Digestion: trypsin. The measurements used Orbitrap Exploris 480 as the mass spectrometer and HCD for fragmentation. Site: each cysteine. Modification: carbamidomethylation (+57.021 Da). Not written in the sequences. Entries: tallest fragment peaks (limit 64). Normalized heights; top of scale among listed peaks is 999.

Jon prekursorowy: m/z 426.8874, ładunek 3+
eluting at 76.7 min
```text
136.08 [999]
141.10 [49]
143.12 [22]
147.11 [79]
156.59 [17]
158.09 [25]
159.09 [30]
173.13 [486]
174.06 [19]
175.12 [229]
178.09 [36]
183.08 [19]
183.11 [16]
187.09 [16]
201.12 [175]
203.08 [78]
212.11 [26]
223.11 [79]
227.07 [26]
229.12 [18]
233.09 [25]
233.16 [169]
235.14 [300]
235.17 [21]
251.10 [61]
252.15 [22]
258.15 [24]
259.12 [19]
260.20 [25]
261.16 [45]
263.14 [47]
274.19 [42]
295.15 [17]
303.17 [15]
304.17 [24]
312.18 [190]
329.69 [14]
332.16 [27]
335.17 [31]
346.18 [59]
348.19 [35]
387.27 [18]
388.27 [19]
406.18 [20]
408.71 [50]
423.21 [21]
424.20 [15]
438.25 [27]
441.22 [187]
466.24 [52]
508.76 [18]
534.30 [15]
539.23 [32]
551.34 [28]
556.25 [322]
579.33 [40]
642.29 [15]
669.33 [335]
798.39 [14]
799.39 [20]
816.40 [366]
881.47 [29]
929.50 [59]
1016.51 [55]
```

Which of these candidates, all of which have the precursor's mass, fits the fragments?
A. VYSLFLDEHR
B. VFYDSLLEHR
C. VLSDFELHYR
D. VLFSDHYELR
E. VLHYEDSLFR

Best fit: A
Count the b and y ions that match: 13 for A, 4 for B, 1 for C, 1 for D and 1 for E.

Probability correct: 99%
Identified fragments:
Imm-Y 136.08
y2++ 156.59
y1-NH3 158.09
internal-SL-CO 173.13
y1 175.12
internal-SL-H2O 183.11
internal-SL 201.12
y3-H2O++ 212.11
internal-YS-CO 223.11
internal-LD 229.12
internal-YS-H2O 233.09
internal-LF-CO 233.16
a2 235.14
internal-YS 251.10
internal-LF 261.16
b2 263.14
y2-NH3 295.15
y2 312.18
b3-H2O 332.16
y5++ 335.17
internal-SLF 348.19
y6++ 408.71
y3-H2O 423.21
y3-NH3 424.20
y3 441.22
y8++ 508.76
y4-NH3 539.23
y4 556.25
y5 669.33
y6-H2O 798.39
y6 816.40
y7 929.50
y8 1016.51